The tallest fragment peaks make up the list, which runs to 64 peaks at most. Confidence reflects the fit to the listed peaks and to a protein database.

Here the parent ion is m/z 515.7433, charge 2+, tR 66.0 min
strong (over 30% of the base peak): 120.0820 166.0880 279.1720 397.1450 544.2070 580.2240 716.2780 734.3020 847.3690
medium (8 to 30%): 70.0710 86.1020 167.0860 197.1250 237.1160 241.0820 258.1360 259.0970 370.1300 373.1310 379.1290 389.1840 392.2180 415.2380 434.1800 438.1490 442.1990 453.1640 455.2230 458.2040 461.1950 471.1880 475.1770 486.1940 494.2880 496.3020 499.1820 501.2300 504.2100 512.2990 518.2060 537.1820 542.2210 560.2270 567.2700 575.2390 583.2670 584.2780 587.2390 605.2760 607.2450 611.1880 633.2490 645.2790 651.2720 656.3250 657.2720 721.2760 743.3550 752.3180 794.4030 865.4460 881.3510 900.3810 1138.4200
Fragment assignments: 166.0880: y1, 279.1720: y2, 259.0970: b2, 580.2240: b5, 651.2720: b6, 752.3180: b7, 241.0820: b2-H2O, 633.2490: b6-H2O, 734.3020: b7-H2O, 847.3690: b8-H2O, 120.0820: immonium F
Call: EESSFATLF
Assignment confidence: 0.99
PTMs: none | Elemental formula: C47H67N9O17 | Error: +6.4 ppm | Bond coverage: 5 of 8 | Organism: Homo sapiens

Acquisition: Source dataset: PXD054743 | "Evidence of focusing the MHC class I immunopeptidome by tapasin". Taxon: Homo sapiens. Sample conditions: strain: LCL 721.220; material: B-lymphoblast cell line; genotype: HLA-B*44:05 W147A mutant with tapasin; extract: MHC class I immunoaffinity purified peptides, acid eluted; fraction: 1. The peptides were measured without protease digestion. The spectra were recorded on TripleTOF 5600.